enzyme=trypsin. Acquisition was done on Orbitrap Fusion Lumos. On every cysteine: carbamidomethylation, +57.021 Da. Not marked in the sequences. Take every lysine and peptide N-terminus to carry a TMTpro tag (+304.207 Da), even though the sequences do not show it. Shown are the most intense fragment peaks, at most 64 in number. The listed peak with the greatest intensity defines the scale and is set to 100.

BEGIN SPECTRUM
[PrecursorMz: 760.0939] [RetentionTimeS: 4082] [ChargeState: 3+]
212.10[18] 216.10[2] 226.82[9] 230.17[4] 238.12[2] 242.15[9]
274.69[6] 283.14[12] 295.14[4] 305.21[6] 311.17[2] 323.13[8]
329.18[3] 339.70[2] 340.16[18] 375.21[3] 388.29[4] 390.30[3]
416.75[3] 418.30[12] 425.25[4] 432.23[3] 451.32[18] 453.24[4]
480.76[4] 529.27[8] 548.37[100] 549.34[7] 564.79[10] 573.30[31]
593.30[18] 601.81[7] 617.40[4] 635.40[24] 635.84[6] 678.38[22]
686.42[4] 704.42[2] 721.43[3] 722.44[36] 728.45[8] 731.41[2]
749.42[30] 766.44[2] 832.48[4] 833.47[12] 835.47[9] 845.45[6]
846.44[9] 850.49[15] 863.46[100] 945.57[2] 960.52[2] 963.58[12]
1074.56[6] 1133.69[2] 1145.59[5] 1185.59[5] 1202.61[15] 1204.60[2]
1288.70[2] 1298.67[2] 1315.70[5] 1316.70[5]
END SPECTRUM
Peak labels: y1+ (451.32); y2+ (548.37); y2++ (274.69); y3+ (635.40); y4+ (722.44); y5+ (850.49); y6+ (963.58); y8+ (1133.69); b1+ (418.30); b2+ (549.34); b3+ (678.38); b4+ (749.42); b5+ (863.46); b6+ (960.52); b7+ (1074.56); b8+ (1145.59); b9+ (1202.61); b10+ (1315.70); y3-H2O+ (617.40); y4-H2O+ (704.42); y5-H2O+ (832.48); y5-NH3+ (833.47); y5-H2O++ (416.75); y6-H2O+ (945.57); b4-H2O+ (731.41); b5-H2O+ (845.45); b5-NH3+ (846.44); b9-NH3+ (1185.59); b10-NH3+ (1298.67); a1+ (390.30); a5+ (835.47); internal NP (212.10); internal QS (216.10); internal IQ (242.15); internal ANP (283.14); internal IQS-H2O (311.17); internal IQS (329.18); internal PNAG (340.16); internal PNAGI (453.24); cleaved tag (305.21); b10+ 13C (1316.70)
Top candidate: LMEANPNAGIIQSSPK
Chance of being right: 99%
Modified residues: only the fixed ones
Elemental formula: C87[13C]14H170N22[15N]4O30S
Theoretical neutral mass: 2277.2648 Da
Mass error: -2.2 ppm
Intensity explained: 79%
Neutral mass: 2277.260 Da
Order not fixed by the main ion series: none